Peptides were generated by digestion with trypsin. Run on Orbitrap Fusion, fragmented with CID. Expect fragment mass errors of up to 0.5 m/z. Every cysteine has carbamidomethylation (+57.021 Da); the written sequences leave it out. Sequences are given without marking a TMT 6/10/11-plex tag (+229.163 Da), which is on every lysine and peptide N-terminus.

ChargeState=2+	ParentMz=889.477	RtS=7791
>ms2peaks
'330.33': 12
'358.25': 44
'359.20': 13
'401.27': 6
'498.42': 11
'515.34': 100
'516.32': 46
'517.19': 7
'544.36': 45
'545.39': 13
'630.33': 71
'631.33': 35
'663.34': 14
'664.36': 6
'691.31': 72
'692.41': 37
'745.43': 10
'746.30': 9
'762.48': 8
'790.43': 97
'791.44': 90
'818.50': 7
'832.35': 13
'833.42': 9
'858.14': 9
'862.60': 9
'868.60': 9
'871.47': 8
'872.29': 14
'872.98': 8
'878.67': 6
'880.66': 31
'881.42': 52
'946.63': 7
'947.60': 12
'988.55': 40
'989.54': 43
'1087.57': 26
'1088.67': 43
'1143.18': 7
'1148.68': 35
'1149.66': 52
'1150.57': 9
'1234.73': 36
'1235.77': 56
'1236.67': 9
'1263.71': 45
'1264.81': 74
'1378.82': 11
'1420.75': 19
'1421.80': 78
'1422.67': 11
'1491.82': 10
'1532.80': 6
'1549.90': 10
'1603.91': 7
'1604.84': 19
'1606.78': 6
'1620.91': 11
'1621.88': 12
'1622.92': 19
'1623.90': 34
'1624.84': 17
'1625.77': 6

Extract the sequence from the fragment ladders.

Neutral mass 1776.939 Da (precursor m/z 889.477, 2+).

y-ion ladder, read starting at the C-terminus, from H2O plus a proton (19.018):
y 401.27: +382.25 = residues not identified by this step
y 515.34: +114.07 = N
y 630.33: +114.99 = D
y 745.43: +115.10 = D
y 832.35: +86.92 = S
y 988.55: +156.20 = a gap that may be R, or G + V (this step gives no order)
y 1087.57: +99.02 = V
y 1234.73: +147.16 = F
y 1420.75: +186.02 = W
Interval from the last y ion to the full peptide (MH+): 357.20 = Q with the terminal +229.16

b series, N-terminal residue first, counted from a proton (1.007):
b1 358.25: +357.24 = Q with the terminal +229.16
b2 544.36: +186.11 = W
b3 691.31: +146.95 = F
b4 790.43: +99.12 = V
b 946.63: +156.20 = a gap that may be R, or G + V (this step gives no order)
b 1148.68: +202.05 = a gap that may be A + M, or D + S, or T + T (this step gives no order)
b 1263.71: +115.03 = D
b 1603.91: +340.20 = residues not identified by this step
(MH+ - H2O) less the final b ion: 156.03 = R

Given the precursor mass, the b ion at 1603.91 and the y ion at 401.27 break bonds that are 226.23 apart: a gap that may be E + P, or L/I + L/I (this step gives no order)

Together the steps give QWFV{156.20}SDDN{226.23}R, with each open stretch written as its mass.

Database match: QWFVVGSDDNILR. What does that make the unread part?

- VG: calculated 156.090, observed 156.20
- IL: calculated 226.168, observed 226.23
Peptide mass: 1776.936 Da (calculated).

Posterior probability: 99%
Ions assigned: 401.27 is y3; 515.34 is y4; 630.33 is y5; 745.43 is y6; 832.35 is y7; 988.55 is y9; 1087.57 is y10; 1234.73 is y11; 1420.75 is y12; 358.25 is b1; 544.36 is b2; 691.31 is b3; 790.43 is b4; 946.63 is b6; 1148.68 is b8; 1263.71 is b9; 1603.91 is b12; 498.42 is y4-17; 330.33 is a1; 663.34 is a3; 762.48 is a4; 880.66 is p-18^2; 359.20 is b1 13C; 545.39 is b2 13C; 631.33 is y5 13C; 692.41 is b3 13C; 833.42 is y7 13C